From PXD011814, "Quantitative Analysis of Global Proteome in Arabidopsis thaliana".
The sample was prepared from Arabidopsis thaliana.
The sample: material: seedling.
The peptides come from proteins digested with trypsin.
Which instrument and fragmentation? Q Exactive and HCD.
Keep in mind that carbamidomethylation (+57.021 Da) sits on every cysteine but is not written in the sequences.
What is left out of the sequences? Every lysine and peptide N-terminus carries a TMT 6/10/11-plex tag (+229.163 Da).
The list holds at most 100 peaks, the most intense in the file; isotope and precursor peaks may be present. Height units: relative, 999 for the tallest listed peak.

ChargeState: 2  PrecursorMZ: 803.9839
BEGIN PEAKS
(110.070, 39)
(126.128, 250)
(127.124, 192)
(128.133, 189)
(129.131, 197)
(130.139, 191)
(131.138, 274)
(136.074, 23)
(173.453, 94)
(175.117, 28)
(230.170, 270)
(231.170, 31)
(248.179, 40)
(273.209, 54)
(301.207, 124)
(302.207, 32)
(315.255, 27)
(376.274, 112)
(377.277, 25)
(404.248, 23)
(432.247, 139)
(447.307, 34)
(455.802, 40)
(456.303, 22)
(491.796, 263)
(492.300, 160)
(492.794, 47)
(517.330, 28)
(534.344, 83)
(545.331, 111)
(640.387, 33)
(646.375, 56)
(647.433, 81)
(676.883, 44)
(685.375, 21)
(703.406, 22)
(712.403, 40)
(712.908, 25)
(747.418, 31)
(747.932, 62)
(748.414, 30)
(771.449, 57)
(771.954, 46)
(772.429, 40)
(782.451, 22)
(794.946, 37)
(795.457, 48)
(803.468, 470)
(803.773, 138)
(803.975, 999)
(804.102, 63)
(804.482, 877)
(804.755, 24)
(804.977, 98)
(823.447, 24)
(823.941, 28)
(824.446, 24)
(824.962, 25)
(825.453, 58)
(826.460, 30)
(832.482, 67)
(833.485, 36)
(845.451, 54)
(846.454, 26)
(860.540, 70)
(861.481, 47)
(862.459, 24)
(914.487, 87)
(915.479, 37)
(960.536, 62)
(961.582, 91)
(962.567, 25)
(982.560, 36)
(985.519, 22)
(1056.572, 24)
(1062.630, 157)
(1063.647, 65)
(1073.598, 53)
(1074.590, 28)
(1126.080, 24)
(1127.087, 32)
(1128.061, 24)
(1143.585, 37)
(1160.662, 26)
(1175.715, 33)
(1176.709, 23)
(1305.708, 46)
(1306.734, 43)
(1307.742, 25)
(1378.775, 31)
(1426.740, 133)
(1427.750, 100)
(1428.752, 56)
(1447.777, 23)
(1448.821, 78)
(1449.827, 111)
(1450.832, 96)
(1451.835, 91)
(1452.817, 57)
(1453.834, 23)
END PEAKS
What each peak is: 376.274 y1, 447.307 y2, 534.344 y3, 647.433 y4, 860.540 y7, 961.582 y8, 1062.630 y9, 1175.715 y10, 301.207 b1, 432.247 b2, 545.331 b3, 646.375 b4, 747.418 b5, 960.536 b8, 1160.662 b10, 273.209 a1, 404.248 a2, 517.330 a3, 795.457 parent-NH3^2+, 230.170 intact tag, 126.128 reporter ion, 127.124 reporter ion, 128.133 reporter ion, 129.131 reporter ion, 130.139 reporter ion, 131.138 reporter ion, 302.207 b1 M+1, 377.277 y1 M+1, 1176.709 y10 M+1
Call: AMITTGGVLSAK - 99%
Modifications: only the fixed ones
Error: +0.2 ppm
Explained intensity: 34%
Backbone bonds with an ion: 9 of 11
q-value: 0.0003
Measured neutral mass: 1605.953 Da
Order not shown by the fragments: G6-V8